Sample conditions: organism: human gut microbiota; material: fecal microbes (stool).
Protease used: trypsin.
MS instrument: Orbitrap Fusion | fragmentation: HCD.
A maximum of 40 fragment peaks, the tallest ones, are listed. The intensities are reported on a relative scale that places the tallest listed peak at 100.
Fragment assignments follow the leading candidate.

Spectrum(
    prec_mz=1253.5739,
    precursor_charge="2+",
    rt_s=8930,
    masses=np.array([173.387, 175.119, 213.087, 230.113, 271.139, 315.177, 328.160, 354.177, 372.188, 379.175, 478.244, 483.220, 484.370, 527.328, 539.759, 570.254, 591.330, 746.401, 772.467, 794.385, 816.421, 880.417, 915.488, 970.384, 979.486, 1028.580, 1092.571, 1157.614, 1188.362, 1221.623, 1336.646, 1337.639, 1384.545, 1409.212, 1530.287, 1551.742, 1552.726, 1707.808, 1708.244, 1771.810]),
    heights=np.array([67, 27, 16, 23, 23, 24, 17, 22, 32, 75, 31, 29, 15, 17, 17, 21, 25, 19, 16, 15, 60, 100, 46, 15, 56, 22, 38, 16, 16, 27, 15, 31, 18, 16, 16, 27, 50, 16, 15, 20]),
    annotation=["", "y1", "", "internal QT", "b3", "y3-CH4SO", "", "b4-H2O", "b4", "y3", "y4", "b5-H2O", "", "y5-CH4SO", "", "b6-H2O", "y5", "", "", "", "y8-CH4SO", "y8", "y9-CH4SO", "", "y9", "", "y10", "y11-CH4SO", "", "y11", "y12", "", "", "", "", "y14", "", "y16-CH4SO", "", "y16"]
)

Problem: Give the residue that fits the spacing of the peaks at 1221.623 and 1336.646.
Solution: A difference of 115.023 is observed; it matches aspartate (D), residue mass 115.027.

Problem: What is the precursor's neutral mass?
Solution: Multiplying (m/z − 1.00728) by 2 gives a neutral mass of 2505.133 Da.

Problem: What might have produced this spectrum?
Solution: AAQTESFGYNTDEIVSSDIVGM[Oxidation]R
Estimated probability: 99%

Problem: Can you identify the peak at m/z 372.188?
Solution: That peak, m/z 372.188, is b4: the first 4 residues (AAQT), charge 1+.

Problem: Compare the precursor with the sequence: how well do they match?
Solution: Calculated m/z 1253.5738 implies an error of +0.1 ppm.